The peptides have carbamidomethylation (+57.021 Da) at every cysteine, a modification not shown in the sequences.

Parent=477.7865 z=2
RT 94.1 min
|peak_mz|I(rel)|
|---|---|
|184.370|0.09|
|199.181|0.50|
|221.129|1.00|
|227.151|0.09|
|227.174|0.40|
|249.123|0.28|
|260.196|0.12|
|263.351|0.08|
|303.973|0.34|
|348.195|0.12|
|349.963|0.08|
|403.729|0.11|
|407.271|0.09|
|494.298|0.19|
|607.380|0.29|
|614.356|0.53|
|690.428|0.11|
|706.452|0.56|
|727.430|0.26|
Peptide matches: {"TFVLSFIK": "very high, 99%"}
Modified residues: none
Formula: C48H75N9O11
Calculated monoisotopic mass: 953.5586 Da
Mass error: -0.2 ppm
Explained intensity: 51%
Bonds covered: 5 of 7
Protein match: Vitamin K-dependent protein C (PROC, P00745)
Observed mass: 953.558 Da
Annotated peaks: 221.13 is a2 | 249.12 is b2 | 260.20 is y2 | 348.20 is b3 | 407.27 is y3 | 494.30 is y4 | 607.38 is y5 | 706.45 is y6

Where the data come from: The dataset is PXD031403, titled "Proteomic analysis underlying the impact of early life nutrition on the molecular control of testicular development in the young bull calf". Sample: Bos taurus. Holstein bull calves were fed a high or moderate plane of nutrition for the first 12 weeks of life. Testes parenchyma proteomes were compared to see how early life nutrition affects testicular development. Sample details: material: testes parenchyma. Digestion: trypsin. These are HCD spectra acquired on Q Exactive.